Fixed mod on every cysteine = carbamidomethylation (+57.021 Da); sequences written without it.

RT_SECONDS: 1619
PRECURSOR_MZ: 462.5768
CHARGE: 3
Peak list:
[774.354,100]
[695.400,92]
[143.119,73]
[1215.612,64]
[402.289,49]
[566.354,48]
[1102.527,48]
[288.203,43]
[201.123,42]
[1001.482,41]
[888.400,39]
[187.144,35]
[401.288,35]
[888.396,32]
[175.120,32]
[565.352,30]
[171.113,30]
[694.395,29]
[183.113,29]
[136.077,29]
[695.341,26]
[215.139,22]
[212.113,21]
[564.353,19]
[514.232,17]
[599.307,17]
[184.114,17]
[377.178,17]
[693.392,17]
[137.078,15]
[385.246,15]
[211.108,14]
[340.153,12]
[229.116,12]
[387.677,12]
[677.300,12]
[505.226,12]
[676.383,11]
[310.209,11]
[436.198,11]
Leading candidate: GLLTLNPYHSDR, probability 99%
Backbone bonds with an ion: 9 of 11; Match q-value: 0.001; Protein match: 26S proteasome non-ATPase regulatory subunit 2 homolog (LOC101498643, A0A1S2YJP4); Location: 751-762; Protein's organism: Cicer arietinum; Precursor neutral mass: 1384.709 Da
Identified fragments:
136.077,imm. Y
143.119,a2
171.113,b2
175.120,y1
187.144,LT-CO internal
215.139,LT internal
377.178,y3
385.246,b4
387.677,y6++
514.232,y4
599.307,y10-H2O++
677.300,y5
774.354,y6
888.396,y7
1001.482,y8
1102.527,y9
1215.612,y10

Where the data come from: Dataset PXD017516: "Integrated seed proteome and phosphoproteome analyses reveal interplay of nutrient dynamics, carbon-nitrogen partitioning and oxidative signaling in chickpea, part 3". organism=Cicer arietinum. Digestion was done with trypsin. Instrument = TripleTOF 6600.